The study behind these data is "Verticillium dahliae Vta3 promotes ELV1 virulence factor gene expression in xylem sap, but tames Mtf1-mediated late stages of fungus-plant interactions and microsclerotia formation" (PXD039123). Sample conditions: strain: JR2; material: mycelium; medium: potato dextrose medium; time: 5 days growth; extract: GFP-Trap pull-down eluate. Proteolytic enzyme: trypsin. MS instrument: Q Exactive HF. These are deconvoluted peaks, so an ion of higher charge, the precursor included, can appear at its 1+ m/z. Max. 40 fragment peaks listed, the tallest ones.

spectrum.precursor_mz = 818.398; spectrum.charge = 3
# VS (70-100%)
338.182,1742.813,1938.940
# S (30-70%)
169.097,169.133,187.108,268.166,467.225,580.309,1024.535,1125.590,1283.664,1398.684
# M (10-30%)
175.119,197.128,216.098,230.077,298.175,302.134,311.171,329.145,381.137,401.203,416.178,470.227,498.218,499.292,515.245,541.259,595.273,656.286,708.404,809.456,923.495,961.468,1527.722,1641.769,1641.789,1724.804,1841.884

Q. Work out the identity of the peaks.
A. y1 at 175.119; y2 at 338.182; y3 at 467.225; y4 at 580.309; y5 at 708.404; y6 at 809.456; y7 at 923.495; y8 at 1024.535; y9 at 1125.590; y11 at 1283.664; y12 at 1398.684; y13 at 1527.722; y14 at 1641.769; y15 at 1742.813; y16 at 1841.884; y17 at 1938.940; b2 at 187.108; b4 at 401.203; b5 at 515.245; y15-H2O at 1724.804; y17-NH3^2 at 961.468; b2-H2O at 169.097; b3-H2O at 268.166; b5-NH3 at 498.218; b6-NH3 at 595.273; internal PV-CO at 169.133; internal PV at 197.128; internal TN at 216.098; internal DN at 230.077; internal PVT at 298.175; internal SVD at 302.134; internal NPV at 311.171; internal VDN at 329.145; internal SVDN at 416.178; internal PVTNE at 541.259; internal PVTNED at 656.286

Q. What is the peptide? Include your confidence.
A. VSVDNPVTNEDGTTTNTKIEYR
Assignment confidence: very high, 99%

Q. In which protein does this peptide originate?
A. rRNA 2'-O-methyltransferase fibrillarin (BJF96_g9615, A0A2J8FH27), residues 121 to 142.